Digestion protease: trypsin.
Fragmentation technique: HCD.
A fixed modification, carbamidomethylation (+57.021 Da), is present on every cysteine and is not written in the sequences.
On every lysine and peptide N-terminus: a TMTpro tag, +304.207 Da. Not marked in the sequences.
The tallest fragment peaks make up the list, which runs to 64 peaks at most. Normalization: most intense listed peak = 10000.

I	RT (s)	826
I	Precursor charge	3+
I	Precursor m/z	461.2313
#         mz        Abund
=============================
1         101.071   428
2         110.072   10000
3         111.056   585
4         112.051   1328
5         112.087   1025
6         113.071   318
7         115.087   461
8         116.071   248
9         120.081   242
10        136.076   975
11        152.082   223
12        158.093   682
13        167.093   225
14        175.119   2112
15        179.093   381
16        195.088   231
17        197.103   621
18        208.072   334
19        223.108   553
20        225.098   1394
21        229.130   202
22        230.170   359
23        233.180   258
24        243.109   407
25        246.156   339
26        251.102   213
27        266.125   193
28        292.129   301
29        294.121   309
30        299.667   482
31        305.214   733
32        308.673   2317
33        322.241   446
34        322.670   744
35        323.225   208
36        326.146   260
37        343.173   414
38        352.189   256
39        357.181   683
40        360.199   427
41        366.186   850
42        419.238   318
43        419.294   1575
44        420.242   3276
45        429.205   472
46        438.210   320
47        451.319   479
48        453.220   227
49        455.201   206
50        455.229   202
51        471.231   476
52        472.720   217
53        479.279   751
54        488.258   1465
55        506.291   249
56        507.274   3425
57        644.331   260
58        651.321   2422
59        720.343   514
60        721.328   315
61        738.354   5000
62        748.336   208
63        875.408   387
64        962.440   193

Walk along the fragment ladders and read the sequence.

Converting the precursor at m/z 461.2313 (3+) to neutral mass gives 1380.672 Da.

y series from the C-terminal end, starting value H2O + H+ (19.018):
y1 175.119: +156.101 = R
y2 246.156: +71.037 = A
y3 360.199: +114.043 = N
y4 488.258: +128.059 = Q
y5 651.321: +163.063 = Y
y6 738.354: +87.033 = S
y7 875.408: +137.054 = H
y8 962.440: +87.032 = S
What is left from the last y ion to MH+: 419.24 = D with the terminal +304.21

b ions read from the N-terminal end; the starting point is a proton (1.007):
b1 420.242: +419.235 = D with the terminal +304.21
b2 507.274: +87.032 = S
b3 644.331: +137.057 = H

The spectrum matches DSHSYQNAR, whose calculated mass is 1380.671 Da.

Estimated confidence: near certain
Peak labels: 101.071: Q immonium; 110.072: H immonium; 112.087: R-NH3 immonium; 136.076: Y immonium; 158.093: y1-NH3; 175.119: y1; 197.103: int. SH-CO; 223.108: int. SY-CO; 225.098: int. SH; 229.130: y2-NH3; 243.109: int. QN; 246.156: y2; 251.102: int. SY; 292.129: int. YQ; 305.214: intact tag; 322.670: b3++; 343.173: y3-NH3; 357.181: b4-H2O++; 360.199: y3; 366.186: b4++; 420.242: b1; 429.205: y7-H2O++; 438.210: y7++; 455.229: precursor-H2O+++; 471.231: y4-NH3; 472.720: y8-H2O++; 479.279: a2; 488.258: y4; 507.274: b2; 644.331: b3; 651.321: y5; 720.343: y6-H2O; 721.328: y6-NH3; 738.354: y6; 875.408: y7; 962.440: y8